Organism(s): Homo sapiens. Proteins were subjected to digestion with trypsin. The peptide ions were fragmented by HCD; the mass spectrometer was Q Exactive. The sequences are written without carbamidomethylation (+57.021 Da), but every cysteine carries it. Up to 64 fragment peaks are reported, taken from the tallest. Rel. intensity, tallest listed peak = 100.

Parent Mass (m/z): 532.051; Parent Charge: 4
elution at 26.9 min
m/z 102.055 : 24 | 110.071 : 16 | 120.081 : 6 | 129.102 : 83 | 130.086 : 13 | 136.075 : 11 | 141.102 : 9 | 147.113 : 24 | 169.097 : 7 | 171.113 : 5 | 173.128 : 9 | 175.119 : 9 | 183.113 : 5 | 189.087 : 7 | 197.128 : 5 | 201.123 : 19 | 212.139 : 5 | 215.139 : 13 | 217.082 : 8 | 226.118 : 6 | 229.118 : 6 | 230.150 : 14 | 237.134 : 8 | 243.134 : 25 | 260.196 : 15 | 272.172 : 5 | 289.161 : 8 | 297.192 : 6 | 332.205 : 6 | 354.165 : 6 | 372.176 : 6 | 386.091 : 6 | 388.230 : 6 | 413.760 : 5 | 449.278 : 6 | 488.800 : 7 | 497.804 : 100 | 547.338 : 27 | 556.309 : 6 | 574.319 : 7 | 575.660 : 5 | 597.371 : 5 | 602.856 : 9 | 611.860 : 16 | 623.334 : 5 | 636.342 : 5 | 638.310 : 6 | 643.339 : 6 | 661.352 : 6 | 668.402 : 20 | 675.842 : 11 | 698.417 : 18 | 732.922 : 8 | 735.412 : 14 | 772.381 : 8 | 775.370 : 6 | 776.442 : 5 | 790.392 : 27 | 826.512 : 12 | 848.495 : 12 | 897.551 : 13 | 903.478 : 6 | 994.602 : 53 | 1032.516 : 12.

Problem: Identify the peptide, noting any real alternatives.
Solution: TKLGSSSEIEVPAKTTHVLK [99%]

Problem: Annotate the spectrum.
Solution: 147.113 is y1, 260.196 is y2, 597.371 is y5, 698.417 is y6, 826.512 is y7, 413.760 is y7^2, 897.551 is y8, 449.278 is y8^2, 994.602 is y9, 497.804 is y9^2, 332.205 is y9^3, 547.338 is y10^2, 611.860 is y11^2, 668.402 is y12^2, 732.922 is y13^2, 776.442 is y14^2, 230.150 is b2, 574.319 is b6, 661.352 is b7, 790.392 is b8, 903.478 is b9, 1032.516 is b10, 129.102 is y1-18, 130.086 is y1-17, 488.800 is y9-18^2, 602.856 is y11-18^2, 212.139 is b2-18, 556.309 is b6-18, 643.339 is b7-18, 772.381 is b8-18, 141.102 is int PA-28, 169.097 is int PA, 171.113 is int LG, 189.087 is int SE-28, 197.128 is int VP, 201.123 is int EV-28, 215.139 is int EI-28, 217.082 is int SE, 229.118 is int EV, 237.134 is int HV, 243.134 is int EI, 297.192 is int PAK, 354.165 is int EIE-18, 372.176 is int EIE, 636.342 is int PAKTTH, 102.055 is imm(E), 110.071 is imm(H)